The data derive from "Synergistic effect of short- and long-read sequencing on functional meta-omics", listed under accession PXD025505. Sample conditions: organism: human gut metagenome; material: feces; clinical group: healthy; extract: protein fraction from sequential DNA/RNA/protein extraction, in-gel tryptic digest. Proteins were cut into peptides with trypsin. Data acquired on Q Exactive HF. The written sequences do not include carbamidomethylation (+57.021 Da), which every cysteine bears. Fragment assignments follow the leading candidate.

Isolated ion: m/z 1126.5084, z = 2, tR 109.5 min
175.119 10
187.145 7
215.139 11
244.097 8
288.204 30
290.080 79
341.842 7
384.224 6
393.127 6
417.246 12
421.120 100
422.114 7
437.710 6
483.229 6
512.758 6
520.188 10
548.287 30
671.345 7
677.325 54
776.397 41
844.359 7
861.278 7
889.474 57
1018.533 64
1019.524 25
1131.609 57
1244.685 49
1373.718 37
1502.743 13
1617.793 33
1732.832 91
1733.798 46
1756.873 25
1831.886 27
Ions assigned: no ion series assigned
Sequence: unidentified
Observed mass: 2251.002 Da